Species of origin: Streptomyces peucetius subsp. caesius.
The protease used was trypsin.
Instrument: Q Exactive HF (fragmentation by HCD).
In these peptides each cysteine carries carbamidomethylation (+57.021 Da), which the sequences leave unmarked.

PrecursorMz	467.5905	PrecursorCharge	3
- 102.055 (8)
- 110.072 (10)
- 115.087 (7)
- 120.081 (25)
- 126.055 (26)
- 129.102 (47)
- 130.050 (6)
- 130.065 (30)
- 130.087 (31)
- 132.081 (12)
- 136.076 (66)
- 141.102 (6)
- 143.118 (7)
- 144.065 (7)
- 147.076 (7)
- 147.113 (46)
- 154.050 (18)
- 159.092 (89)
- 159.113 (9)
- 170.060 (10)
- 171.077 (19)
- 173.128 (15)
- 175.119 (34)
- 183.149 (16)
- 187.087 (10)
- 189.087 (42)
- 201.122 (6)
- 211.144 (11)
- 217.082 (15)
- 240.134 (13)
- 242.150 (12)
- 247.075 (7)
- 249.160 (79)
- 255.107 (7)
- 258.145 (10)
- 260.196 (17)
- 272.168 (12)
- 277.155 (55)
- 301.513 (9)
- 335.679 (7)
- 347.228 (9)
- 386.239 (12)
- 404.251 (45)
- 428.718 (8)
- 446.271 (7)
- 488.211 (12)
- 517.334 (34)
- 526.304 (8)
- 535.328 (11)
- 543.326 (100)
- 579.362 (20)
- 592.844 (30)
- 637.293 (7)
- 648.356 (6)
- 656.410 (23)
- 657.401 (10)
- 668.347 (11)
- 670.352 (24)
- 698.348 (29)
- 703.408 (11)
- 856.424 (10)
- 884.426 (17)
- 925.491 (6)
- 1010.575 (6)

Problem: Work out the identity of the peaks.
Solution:
102.055	Imm-E
129.102	y1-H2O
130.087	y1-NH3
147.113	y1
159.092	Imm-W
189.087	a2
217.082	b2
240.134	internal LGS-H2O
258.145	internal LGS
260.196	y2
347.228	y3
386.239	y4-H2O
404.251	y4
488.211	b4
517.334	y5
535.328	y9++
592.844	y10++
648.356	y11-H2O++
670.352	a6
698.348	b6
703.408	y6
884.426	b7

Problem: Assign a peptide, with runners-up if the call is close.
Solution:
1. SEDRPLWLGSLK | 99%